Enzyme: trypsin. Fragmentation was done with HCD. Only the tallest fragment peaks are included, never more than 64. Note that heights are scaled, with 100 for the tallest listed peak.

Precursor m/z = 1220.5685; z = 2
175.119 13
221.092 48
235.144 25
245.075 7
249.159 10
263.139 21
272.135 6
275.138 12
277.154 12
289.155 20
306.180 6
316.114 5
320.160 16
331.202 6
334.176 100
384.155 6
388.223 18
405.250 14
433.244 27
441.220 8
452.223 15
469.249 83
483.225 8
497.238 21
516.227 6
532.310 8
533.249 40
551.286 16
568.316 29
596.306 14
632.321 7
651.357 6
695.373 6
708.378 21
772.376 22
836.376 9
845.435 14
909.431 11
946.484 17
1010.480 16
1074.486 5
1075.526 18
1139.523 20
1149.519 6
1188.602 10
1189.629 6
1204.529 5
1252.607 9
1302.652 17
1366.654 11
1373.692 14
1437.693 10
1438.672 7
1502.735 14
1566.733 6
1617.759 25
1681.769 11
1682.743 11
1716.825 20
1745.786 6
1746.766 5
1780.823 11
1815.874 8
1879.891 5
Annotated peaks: y1 (175.119) | b2 (221.092) | y2-17 (272.135) | a3 (306.180) | internal DEA (316.114) | b3 (334.176) | internal GLYV (433.244) | y4-64 (469.249) | b4 (497.238) | y4-17 (516.227) | y4 (533.249) | a5 (568.316) | b5 (596.306) | y5 (632.321) | b6 (695.373) | y7-64 (772.376) | y7 (836.376) | y8-64 (909.431) | b9 (1010.480) | y9 (1074.486) | y10-64 (1139.523) | y11-64 (1252.607) | b12 (1366.654) | y13-64 (1437.693) | y14-64 (1566.733) | y16-64 (1780.823) | y17-64 (1879.891)
Top candidate: YGLYVVDEANIETHGM(ox)VPM(ox)NR
Probability correct: 0.99
Theoretical neutral mass: 2439.1199 Da | Precursor error: +1.1 ppm | Explained intensity: 54% | Bond coverage: 11 of 20 | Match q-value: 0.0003 | Observed mass: 2439.122 Da